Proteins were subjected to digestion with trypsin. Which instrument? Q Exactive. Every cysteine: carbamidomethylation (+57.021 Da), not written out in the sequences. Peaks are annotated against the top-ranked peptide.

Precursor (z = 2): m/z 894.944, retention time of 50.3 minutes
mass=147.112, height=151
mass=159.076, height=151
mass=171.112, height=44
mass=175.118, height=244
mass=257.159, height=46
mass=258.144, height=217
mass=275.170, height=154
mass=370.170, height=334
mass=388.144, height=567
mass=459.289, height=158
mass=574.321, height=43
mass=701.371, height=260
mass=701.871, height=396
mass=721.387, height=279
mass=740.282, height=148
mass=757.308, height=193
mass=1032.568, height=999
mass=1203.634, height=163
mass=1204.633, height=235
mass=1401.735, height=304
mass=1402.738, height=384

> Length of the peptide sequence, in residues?
It contains 18 residues.

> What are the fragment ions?
ion	m/z
y1+ +K	147.112
y2+ +Q	275.170
y4+ +AI	459.289
y5+ +D	574.321
y6+ +F	721.387
y9+ +PTL	1032.568
y11+ +GN	1203.634
y13+ +PT	1401.735
y13++	701.371
b2+ +TG	159.076
b5+ +GGD	388.144
b9+	757.308
y2-H2O+	257.159
y2-NH3+	258.144
b9-NH3+	740.282
internal PTGN	370.170
y13++ 13C	701.871
y11+ 13C	1204.633
y13+ 13C	1402.738

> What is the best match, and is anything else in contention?
TGGGDPTGNPTLFDAIQK
Est. probability: 99%

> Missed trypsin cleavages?
None.

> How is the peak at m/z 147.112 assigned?
m/z: 147.112 | Ion: y1+ | Description: the last residue (K), charge 1+